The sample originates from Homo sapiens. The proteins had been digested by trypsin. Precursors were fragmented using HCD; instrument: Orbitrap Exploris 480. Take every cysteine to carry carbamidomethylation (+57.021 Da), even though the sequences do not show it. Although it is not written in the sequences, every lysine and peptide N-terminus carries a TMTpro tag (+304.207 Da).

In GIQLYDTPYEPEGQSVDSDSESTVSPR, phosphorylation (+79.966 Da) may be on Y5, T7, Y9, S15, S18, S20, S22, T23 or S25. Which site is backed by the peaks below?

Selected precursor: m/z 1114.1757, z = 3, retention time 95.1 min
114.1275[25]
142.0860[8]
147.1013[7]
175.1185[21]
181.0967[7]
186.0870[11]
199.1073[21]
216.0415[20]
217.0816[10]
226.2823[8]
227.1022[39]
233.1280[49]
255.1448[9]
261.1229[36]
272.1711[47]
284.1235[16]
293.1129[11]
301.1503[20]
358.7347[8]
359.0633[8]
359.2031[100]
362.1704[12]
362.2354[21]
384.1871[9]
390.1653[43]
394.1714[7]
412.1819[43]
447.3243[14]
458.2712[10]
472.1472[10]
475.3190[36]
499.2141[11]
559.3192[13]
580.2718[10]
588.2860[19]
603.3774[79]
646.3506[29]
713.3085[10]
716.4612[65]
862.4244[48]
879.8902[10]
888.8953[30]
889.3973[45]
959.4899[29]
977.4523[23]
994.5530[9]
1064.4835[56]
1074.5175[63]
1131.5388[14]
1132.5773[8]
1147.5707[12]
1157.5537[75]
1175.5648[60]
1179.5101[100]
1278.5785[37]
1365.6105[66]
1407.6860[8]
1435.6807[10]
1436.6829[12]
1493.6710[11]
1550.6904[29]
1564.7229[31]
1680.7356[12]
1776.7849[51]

The residue carrying it is Y5: GIQLY(ph)DTPYEPEGQSVDSDSESTVSPR. A fit to b5 at 959.4899 and b6 at 1074.5175 is obtained with Y5 and not with T7. The site that agrees with b5 at 959.4899, b6 at 1074.5175 and b7 at 1175.5648 is Y5 and not Y9. Agreement with b6 at 1074.5175, b7 at 1175.5648 and y13 at 1365.6105 is found for Y5 but not for S15.

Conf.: 0.99
Ion assignments: 1179.5101 [y11], 359.2031 [y3], 603.3774 [b3], 1157.5537 [b7-18], 1365.6105 [y13], 716.4612 [b4], 1074.5175 [b6], 1175.5648 [b7], 1064.4835 [y10], 1776.7849 [y17], 233.1280 [internal-PY-28], 862.4244 [y8], 272.1711 [y2], 889.3973 [y17(2+) iso1], 390.1653 [internal-PYE], 412.1819 [internal-PEGQ], 227.1022 [internal-EP], 1278.5785 [y12], 475.3190 [b2], 261.1229 [internal-PY], 1564.7229 [b10], 888.8953 [y17(2+)], 1550.6904 [y15], 646.3506 [y6], 959.4899 [b5], 977.4523 [y9], 199.1073 [internal-TP], 362.2354 [b1], 175.1185 [y1], 216.0415 [immonium Y(ph)], 284.1235 [internal-PEG], 447.3243 [a2], 559.3192 [y5], 362.1704 [internal-TPY], 1436.6829 [b9 iso1], 1147.5707 [a7], 186.0870 [internal-GQ], 499.2141 [internal-PEGQS], 1493.6710 [y14], 293.1129 [internal-YE], 458.2712 [y4], 879.8902 [y17-18(2+)], 1435.6807 [b9], 472.1472 [internal-LY(ph)D], 217.0816 [internal-DT], 255.1448 [y2-17], 1407.6860 [a9], 359.0633 [internal-Y(ph)D], 181.0967 [internal-TP-18]